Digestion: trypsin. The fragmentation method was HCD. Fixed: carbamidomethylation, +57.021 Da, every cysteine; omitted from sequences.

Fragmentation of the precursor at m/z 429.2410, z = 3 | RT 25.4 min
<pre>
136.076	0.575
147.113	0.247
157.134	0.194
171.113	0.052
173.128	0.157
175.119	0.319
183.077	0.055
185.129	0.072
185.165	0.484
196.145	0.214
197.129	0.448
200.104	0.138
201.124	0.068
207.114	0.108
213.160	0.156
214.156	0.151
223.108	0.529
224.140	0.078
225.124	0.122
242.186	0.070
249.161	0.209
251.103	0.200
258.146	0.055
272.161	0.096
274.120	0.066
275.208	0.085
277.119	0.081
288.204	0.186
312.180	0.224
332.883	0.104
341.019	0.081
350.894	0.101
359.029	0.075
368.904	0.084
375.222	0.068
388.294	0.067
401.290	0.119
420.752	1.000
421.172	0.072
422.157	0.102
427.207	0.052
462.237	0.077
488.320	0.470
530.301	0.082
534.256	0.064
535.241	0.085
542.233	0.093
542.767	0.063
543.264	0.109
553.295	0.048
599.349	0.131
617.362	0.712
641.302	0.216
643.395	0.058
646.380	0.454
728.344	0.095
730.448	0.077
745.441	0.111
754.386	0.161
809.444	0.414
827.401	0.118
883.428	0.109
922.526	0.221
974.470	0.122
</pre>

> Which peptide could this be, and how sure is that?
ISYIYEELKK
Confidence: 99%

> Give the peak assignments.
y1 147.113, y2 275.208, y3 388.294, y5 646.380, y6 809.444, y7 922.526, b2 201.124, a2 173.128, immonium Y 136.076
Probably co-isolated: QLESLIR, 2+, precursor 429.76. Ions: y1 175.119, y2 288.204, y3 401.290, y4 488.320, y5 617.362, y6 730.448